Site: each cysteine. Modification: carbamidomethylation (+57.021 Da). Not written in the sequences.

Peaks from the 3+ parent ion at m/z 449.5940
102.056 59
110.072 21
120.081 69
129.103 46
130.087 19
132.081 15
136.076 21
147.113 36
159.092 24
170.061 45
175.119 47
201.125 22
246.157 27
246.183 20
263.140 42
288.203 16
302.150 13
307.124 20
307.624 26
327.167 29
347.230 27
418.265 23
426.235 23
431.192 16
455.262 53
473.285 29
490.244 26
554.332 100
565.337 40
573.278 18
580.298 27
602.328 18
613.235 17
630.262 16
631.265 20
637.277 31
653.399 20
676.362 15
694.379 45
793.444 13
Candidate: KPGTAVVEFATVK
Match confidence: very strong
Formula: C62H103N15O18 | Theoretical neutral mass: 1345.7606 Da | Intensity explained: 55% | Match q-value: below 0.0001 | From protein: DnaJ homolog subfamily C member 17 (DNAJC17, Q9NVM6) | Species: Homo sapiens
Peak identities: [(102.056, "imm. E"), (120.081, "imm. F"), (129.103, "y1-H2O"), (130.087, "y1-NH3"), (147.113, "y1"), (201.125, "y4-NH3^2"), (246.183, "y2"), (327.167, "int PGTA"), (347.230, "y3"), (418.265, "y4"), (426.235, "int PGTAV"), (455.262, "b5"), (554.332, "b6"), (565.337, "y5"), (653.399, "b7"), (676.362, "y6-H2O"), (694.379, "y6"), (793.444, "y7")]

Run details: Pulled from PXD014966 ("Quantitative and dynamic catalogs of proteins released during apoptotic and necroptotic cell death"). The sample originates from Homo sapiens. Recorded for this sample: time: 1 h; method: label-free. Proteins were digested with trypsin. How were the ions fragmented? By HCD.